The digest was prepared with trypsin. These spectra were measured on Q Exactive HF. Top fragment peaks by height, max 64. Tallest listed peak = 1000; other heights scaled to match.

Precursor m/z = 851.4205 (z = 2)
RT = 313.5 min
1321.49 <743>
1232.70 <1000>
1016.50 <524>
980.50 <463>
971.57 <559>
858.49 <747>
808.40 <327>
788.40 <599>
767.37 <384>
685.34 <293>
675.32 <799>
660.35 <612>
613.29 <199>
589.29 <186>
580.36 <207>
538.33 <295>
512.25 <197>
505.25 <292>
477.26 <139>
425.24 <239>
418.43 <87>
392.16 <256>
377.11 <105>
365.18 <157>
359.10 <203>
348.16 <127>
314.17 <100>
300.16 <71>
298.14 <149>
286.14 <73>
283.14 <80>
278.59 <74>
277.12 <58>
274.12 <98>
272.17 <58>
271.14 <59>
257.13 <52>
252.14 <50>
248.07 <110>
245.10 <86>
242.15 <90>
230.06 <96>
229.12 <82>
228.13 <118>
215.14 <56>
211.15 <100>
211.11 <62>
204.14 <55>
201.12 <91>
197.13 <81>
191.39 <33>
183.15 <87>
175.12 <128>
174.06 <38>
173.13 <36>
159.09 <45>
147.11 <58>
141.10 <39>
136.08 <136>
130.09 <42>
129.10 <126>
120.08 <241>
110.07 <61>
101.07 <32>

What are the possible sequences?
C(+57.02)SEPLVDLIYFW(+31.99)K [fairly confident]

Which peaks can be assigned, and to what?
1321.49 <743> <unknown>
1232.70 <1000> <unknown>
1016.50 <524> <y7>
980.50 <463> <unknown>
971.57 <559> <unknown>
858.49 <747> <unknown>
808.40 <327> <unknown>
788.40 <599> <y5>
767.37 <384> <unknown>
685.34 <293> <unknown>
675.32 <799> <y4>
660.35 <612> <unknown>
613.29 <199> <unknown>
589.29 <186> <unknown>
580.36 <207> <unknown>
538.33 <295> <internal PLVDL>
512.25 <197> <y3>
505.25 <292> <unknown>
477.26 <139> <unknown>
425.24 <239> <internal PLVD>
418.43 <87> <unknown>
392.16 <256> <unknown>
377.11 <105> <b3>
365.18 <157> <y2>
359.10 <203> <b3-H2O>
348.16 <127> <y2-NH3>
314.17 <100> <unknown>
300.16 <71> <unknown>
298.14 <149> <unknown>
286.14 <73> <unknown>
283.14 <80> <unknown>
278.59 <74> <unknown>
277.12 <58> <unknown>
274.12 <98> <unknown>
272.17 <58> <unknown>
271.14 <59> <unknown>
257.13 <52> <unknown>
252.14 <50> <unknown>
248.07 <110> <b2>
245.10 <86> <unknown>
242.15 <90> <unknown>
230.06 <96> <b2-H2O>
229.12 <82> <unknown>
228.13 <118> <unknown>
215.14 <56> <unknown>
211.15 <100> <unknown>
211.11 <62> <unknown>
204.14 <55> <unknown>
201.12 <91> <unknown>
197.13 <81> <unknown>
191.39 <33> <unknown>
183.15 <87> <unknown>
175.12 <128> <unknown>
174.06 <38> <unknown>
173.13 <36> <unknown>
159.09 <45> <W immonium>
147.11 <58> <y1>
141.10 <39> <unknown>
136.08 <136> <Y immonium>
130.09 <42> <y1-NH3>
129.10 <126> <y1-H2O>
120.08 <241> <F immonium>
110.07 <61> <unknown>
101.07 <32> <unknown>